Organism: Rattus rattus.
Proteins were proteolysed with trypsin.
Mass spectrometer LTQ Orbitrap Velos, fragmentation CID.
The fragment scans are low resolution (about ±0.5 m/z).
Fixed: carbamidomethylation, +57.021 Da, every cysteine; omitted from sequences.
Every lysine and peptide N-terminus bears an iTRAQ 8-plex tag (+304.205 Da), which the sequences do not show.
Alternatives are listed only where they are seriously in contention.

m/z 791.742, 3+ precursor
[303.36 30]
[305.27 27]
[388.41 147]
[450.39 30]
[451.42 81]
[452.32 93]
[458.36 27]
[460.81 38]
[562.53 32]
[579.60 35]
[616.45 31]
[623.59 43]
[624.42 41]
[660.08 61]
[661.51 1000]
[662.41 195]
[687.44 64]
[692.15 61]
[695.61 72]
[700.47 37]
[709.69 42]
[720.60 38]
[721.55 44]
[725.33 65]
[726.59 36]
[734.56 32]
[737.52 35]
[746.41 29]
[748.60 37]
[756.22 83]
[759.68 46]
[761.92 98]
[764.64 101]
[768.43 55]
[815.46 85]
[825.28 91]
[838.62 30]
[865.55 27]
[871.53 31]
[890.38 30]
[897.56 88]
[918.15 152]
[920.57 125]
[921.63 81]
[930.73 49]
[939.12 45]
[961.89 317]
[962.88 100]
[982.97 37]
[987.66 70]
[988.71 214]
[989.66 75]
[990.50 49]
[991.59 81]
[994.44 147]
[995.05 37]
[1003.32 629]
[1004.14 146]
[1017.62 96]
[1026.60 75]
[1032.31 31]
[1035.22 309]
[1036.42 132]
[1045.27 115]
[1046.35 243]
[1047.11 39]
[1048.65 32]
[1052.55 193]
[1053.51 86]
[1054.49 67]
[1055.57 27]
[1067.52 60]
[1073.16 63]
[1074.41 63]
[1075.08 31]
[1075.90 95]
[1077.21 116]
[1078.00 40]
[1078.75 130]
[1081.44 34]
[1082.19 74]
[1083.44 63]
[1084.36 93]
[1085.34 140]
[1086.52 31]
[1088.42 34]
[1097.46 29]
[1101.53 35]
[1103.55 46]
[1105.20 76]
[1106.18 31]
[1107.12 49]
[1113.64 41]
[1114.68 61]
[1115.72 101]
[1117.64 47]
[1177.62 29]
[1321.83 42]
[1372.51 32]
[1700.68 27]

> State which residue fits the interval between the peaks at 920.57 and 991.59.
The interval measures 71.02 and matches alanine (A), residue mass 71.04.

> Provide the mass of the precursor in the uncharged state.
2372.204 Da, from (m/z − 1.00728) × 3.

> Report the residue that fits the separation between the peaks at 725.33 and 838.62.
The match is leucine or isoleucine (L/I): gap 113.29, residue mass 113.08.

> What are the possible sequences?
M[Oxidation]SGEIVDSSRAPGGEEK (0.99)

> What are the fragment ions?
y1 451.42 | b1 452.32 | y10++ 661.51 | b4 725.33 | y12++ 768.43 | y13++ 825.28 | b5 838.62 | b15++ 897.56 | y15++ 918.15 | y6 920.57 | y6 isotope 921.63 | b16++ or y16++ 961.89 | y7 991.59 | b7 1052.55 | b7 isotope 1053.51 | y10 1321.83

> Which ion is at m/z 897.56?
m/z 897.56: b15++, the first 15 residues (MSGEIVDSSRAPGGE), charge 2+.